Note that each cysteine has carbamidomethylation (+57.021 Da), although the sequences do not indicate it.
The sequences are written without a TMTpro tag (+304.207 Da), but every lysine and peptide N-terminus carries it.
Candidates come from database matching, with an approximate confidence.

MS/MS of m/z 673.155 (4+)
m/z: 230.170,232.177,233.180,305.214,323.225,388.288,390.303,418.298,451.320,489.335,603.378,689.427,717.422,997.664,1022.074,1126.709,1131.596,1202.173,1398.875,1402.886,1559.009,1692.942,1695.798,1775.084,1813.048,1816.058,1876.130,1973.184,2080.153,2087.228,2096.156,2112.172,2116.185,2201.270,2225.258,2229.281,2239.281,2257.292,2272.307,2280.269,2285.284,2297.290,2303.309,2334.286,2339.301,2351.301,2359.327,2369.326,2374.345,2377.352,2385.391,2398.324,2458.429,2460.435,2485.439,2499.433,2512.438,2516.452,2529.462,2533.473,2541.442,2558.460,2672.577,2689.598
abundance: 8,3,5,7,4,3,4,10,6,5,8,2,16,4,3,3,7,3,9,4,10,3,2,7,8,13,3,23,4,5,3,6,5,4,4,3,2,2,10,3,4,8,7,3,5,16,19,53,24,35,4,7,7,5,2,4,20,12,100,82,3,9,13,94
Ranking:
#1 IANNPTTDKENKK	99%
Modified residues: only the fixed ones; Elemental formula: C93[13C]28H205N23[15N]8O35; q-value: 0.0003; Order not shown by the fragments: T7-D8, N11-K12
Explained peaks: 305.214 cleaved tag | 390.303 a1 | 418.298 b1 | 451.320 y1 | 489.335 b2 | 603.378 b3 | 689.427 a4 | 717.422 b4 | 997.664 y3 | 1126.709 y4 | 1131.596 b8 | 1559.009 y5 | 1692.942 b10 | 1775.084 y7 | 1876.130 y8 | 1973.184 y9 | 2087.228 y10 | 2201.270 y11 | 2239.281 b12 | 2272.307 y12 | 2689.598 precursor

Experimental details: The sample derives from Rattus norvegicus. Sample conditions: material: hippocampus; time: aged (70 weeks old at start); tmt mix: ethanol gavage and water gavage rats; fraction: 13. Cleavage enzyme: trypsin. Data were collected on Q Exactive HF.